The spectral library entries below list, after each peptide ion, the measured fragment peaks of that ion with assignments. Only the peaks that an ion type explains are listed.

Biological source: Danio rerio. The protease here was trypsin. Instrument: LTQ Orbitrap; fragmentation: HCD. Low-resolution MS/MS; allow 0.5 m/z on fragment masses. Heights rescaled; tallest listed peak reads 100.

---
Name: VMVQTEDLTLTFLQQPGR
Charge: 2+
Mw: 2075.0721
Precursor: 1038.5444
mass: [231.2, 329.2, 458.4, 585.3, 845.5, 946.6, 1160.7, 1388.7]
relInt: [48.8, 70.8, 40.6, 50.9, 62.3, 100.0, 37.5, 72.9]
ion: ["b2", "y3", "b4", "y5", "y7", "y8", "y10", "y12"]
Confidence: 0.99

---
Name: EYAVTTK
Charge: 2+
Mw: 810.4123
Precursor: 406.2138
mass: [129.2, 136.2, 147.2, 230.1, 248.2, 265.1, 275.1, 346.1, 349.2, 350.1, 448.3, 449.1, 502.3, 519.3, 520.3, 682.4]
relInt: [54.9, 58.5, 44.8, 16.4, 71.4, 58.6, 17.2, 17.5, 100.0, 20.6, 49.0, 16.8, 9.0, 94.6, 21.3, 2.9]
ion: ["y1-18", "immonium Y", "y1", "y2-18", "y2", "a2", "b2-18", "b3-18", "y3", "y3 isotope", "y4", "y4 isotope", "y5-17", "y5", "y5 isotope", "y6"]
Confidence: 0.99

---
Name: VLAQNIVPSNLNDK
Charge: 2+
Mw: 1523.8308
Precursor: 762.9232
mass: [129.2, 147.1, 185.2, 213.2, 262.2, 284.2, 376.2, 412.2, 509.3, 526.3, 611.5, 622.3, 639.3, 721.6, 770.4, 787.3, 788.2, 886.4, 887.4, 999.6, 1113.5, 1114.4, 1312.7]
relInt: [5.8, 5.6, 20.7, 16.7, 5.6, 6.1, 11.0, 7.3, 16.7, 14.4, 5.8, 10.6, 12.8, 6.8, 7.0, 100.0, 25.7, 76.9, 17.7, 18.8, 25.3, 7.6, 12.0]
ion: ["y1-18", "y1", "a2", "b2", "y2", "b3", "y3", "b4", "b5-17", "b5", "a6", "b6-17", "b6", "b7-17", "y7-17", "y7", "y7 isotope", "y8", "y8 isotope", "y9", "y10", "y10 isotope", "y12"]
Confidence: 0.99

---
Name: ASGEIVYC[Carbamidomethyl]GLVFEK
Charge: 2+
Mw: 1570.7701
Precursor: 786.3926
mass: [136.1, 147.2, 159.1, 198.1, 258.2, 276.2, 317.1, 327.2, 345.1, 423.2, 430.2, 440.2, 458.2, 522.2, 529.3, 539.3, 557.3, 692.4, 693.3, 852.4, 853.3, 1015.5, 1016.5, 1114.5, 1115.5, 1227.6, 1228.6, 1413.8]
relInt: [4.3, 7.0, 10.5, 13.9, 5.7, 6.2, 10.6, 9.4, 41.9, 31.8, 16.9, 8.9, 17.7, 13.9, 5.3, 4.7, 7.1, 25.1, 5.4, 32.9, 11.2, 100.0, 40.0, 80.0, 33.6, 29.7, 12.3, 6.0]
ion: ["immonium Y", "y1", "b2", "b3-18", "y2-18", "y2", "a4", "b4-18", "b4", "y3", "a5", "b5-18", "b5", "y4", "a6", "b6-18", "b6", "y6", "y6 isotope", "y7", "y7 isotope", "y8", "y8 isotope", "y9", "y9 isotope", "y10", "y10 isotope", "y12"]
Confidence: 0.99

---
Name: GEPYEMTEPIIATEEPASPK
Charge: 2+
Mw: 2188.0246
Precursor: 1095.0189
mass: [244.2, 447.1, 499.2, 500.3, 548.2, 576.3, 628.3, 858.4, 929.4, 930.5, 1002.4, 1042.5, 1252.6, 1253.7, 1381.7, 1382.8, 1482.7, 1483.7]
relInt: [21.6, 45.8, 34.5, 14.4, 19.0, 12.1, 12.8, 11.2, 21.3, 15.7, 14.4, 17.1, 100.0, 87.2, 21.5, 18.1, 24.5, 27.0]
ion: ["y2", "b4", "y5", "y5 isotope", "a5", "b5", "y6", "y8", "y9", "y9 isotope", "y18^2+", "y10", "y12", "y12 isotope", "y13", "y13 isotope", "y14", "y14 isotope"]
Confidence: 0.99